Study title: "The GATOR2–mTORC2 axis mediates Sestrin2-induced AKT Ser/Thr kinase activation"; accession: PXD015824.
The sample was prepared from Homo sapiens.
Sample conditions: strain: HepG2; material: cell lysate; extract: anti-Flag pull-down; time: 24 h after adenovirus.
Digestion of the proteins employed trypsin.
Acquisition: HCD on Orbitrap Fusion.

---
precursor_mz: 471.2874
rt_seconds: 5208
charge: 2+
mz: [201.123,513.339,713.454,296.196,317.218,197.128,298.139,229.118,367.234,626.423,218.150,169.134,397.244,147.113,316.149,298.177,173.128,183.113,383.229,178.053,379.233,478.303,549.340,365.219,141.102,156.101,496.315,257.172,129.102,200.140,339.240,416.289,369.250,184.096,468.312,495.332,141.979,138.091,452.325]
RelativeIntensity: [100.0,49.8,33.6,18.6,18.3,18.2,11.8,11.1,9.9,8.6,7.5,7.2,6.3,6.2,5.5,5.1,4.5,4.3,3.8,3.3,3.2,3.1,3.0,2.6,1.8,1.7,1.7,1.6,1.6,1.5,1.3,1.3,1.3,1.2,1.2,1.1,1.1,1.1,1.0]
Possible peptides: {"DLSLPVVAK": "99%"}
Matched intensity: 89%
Cleavages seen: 7 of 8
Order not shown by the fragments: D1-L2
Peak identities: y1 at 147.113, y2 at 218.150, y3 at 317.218, y4 at 416.289, y5 at 513.339, y5^2+ at 257.172, y6 at 626.423, y7 at 713.454, b2 at 229.118, b3 at 316.149, y1-18 at 129.102, y2-18 at 200.140, y5-17 at 496.315, b3-18 at 298.139, a2 at 201.123, int. PV-28 at 169.134, int. PV at 197.128, int. PVV at 296.196, int. SLP at 298.177, int. PVVA at 367.234, int. SLPV at 397.244